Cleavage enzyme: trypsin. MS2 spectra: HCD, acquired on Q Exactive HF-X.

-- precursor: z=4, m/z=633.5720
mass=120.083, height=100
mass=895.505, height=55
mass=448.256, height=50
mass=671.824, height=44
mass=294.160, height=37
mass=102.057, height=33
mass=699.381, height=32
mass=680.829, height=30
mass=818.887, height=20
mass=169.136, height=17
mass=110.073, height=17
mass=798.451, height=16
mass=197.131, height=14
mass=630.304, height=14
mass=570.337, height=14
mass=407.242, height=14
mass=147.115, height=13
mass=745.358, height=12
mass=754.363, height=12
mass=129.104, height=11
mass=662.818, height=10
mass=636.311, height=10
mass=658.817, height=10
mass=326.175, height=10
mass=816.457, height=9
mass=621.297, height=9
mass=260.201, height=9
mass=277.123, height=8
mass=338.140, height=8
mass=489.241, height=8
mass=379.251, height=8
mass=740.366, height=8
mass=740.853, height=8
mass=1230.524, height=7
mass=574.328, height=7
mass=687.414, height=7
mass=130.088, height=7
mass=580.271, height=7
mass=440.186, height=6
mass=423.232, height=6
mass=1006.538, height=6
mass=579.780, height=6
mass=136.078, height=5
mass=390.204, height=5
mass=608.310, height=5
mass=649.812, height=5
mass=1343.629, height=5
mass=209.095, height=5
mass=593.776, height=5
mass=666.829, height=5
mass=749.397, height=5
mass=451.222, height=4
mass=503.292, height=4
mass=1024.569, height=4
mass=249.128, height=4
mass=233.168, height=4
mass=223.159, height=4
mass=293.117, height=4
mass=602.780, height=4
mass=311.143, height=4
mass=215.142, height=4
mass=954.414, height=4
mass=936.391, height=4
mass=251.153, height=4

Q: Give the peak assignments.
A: 147.115 -> y1 +K | 260.201 -> y2 +I | 570.337 -> y4 +YF | 699.381 -> y5 +E | 798.451 -> y6 +V | 895.505 -> y7 +P | 448.256 -> y7++ | 294.160 -> b3 +VGH | 407.242 -> b4 +I | 579.780 -> b10++ | 630.304 -> b11++ +T | 680.829 -> b12++ +T | 754.363 -> b13++ +F | 818.887 -> b14++ +E | 130.088 -> y1-NH3 | 1006.538 -> y8-H2O | 740.366 -> b7-H2O | 621.297 -> b11-H2O++ | 1343.629 -> b12-NH3 | 671.824 -> b12-H2O++ | 745.358 -> b13-H2O++ | 129.104 -> a2 | 379.251 -> a4 | 169.136 -> int. PV-CO | 197.131 -> int. PV | 223.159 -> int. HI-CO | 249.128 -> int. TF | 251.153 -> int. HI | 277.123 -> int. FE | 293.117 -> int. EY | 311.143 -> int. YF | 326.175 -> int. EPV | 440.186 -> int. EYF | 451.222 -> int. MYR | 489.241 -> int. PVEY | 636.311 -> int. PVEYF | 749.397 -> int. PVEYFI | 102.057 -> E immonium | 110.073 -> H immonium | 120.083 -> F immonium | 136.078 -> Y immonium

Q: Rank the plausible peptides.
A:
1. VGHIGMYRDETTFEPVEYFIK - confident

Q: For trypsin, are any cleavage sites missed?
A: 1, namely after R8.

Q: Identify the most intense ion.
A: The annotation at m/z 120.083 is F immonium, which stands for the immonium ion of phenylalanine.